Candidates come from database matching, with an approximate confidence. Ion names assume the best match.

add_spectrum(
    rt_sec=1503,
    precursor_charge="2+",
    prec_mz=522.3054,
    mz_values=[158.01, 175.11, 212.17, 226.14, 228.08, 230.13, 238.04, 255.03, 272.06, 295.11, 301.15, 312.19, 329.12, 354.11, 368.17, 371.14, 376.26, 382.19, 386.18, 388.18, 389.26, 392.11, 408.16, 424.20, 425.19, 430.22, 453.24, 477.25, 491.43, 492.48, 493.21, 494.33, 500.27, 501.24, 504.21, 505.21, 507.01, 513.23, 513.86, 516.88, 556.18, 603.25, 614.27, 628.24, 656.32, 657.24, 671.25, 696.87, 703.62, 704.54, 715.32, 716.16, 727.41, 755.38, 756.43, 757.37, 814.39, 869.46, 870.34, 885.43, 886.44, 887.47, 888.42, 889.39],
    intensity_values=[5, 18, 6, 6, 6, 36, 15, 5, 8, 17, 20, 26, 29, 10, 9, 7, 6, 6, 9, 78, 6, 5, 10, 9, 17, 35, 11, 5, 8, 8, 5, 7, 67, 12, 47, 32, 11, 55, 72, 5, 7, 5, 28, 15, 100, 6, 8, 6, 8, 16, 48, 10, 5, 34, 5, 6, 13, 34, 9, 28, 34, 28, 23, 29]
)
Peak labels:
175.11,y1 +R
388.18,y3 +VN
614.27,y5 +PE
715.32,y6 +T
329.12,b1 +[TMT6plex]-V
430.22,b2 +T
656.32,b4 +PE
755.38,b5 +V
869.46,b6 +N
158.01,y1-NH3
272.06,y2-NH3
371.14,y3-NH3
301.15,a1
727.41,a5
513.23,prec-H2O^2
389.26,y3 iso1
657.24,b4 iso1
716.16,y6 iso1
756.43,b5 iso1
870.34,b6 iso1
Best candidate: [TMT6plex]-VTPEVNR
Confidence: very strong, 98%
Runners-up: none in contention
PTMs: a TMT 6/10/11-plex tag on the N-terminus
Elemental formula: C42[13C]4H79N12[15N]O14
Theoretical neutral mass: 1042.5974 Da
Precursor mass error: -1.1 ppm
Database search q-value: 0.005
Taxon: Mus musculus

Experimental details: Sampled organism(s): Mus musculus. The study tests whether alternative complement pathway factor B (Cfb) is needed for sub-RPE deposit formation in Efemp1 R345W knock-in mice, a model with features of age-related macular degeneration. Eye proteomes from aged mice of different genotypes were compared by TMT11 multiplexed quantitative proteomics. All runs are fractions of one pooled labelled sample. Peptides were produced with trypsin as the protease. Fragmentation was carried out by CID, with Orbitrap Fusion Lumos as the instrument. Fragment m/z values are accurate only to about 0.5.